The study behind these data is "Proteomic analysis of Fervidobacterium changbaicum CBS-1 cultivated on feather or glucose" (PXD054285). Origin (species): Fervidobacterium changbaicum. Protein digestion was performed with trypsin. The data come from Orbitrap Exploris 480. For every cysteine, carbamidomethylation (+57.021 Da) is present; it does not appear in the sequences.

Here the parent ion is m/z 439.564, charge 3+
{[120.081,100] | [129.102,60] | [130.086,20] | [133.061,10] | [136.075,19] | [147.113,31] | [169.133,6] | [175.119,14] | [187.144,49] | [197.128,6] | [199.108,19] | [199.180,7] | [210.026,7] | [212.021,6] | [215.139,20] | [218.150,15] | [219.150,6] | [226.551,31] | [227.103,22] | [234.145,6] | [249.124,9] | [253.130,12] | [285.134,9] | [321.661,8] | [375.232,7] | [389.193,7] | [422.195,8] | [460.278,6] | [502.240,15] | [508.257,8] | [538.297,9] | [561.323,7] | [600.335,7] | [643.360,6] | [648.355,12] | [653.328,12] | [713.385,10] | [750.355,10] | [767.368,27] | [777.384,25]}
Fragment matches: [(147.113, "y1 +K"), (777.384, "y6"), (389.193, "y6(2+)"), (502.240, "y8(2+) +PE"), (215.139, "b2 +TL"), (129.102, "y1-H2O"), (130.086, "y1-NH3"), (713.385, "y6-CH4SO"), (197.128, "b2-H2O"), (187.144, "a2")]
Interpretation: TLVPEPEKM[+15.9949]EK, 0.90
Modifications: oxidation on M9
Calculated monoisotopic mass: 1315.6694 Da
Cleavages seen: 4 of 10
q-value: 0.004
Organism: Fervidobacterium changbaicum
Observed mass: 1315.670 Da
Order taken from the database: T1-L2, P4-E5, P6-E10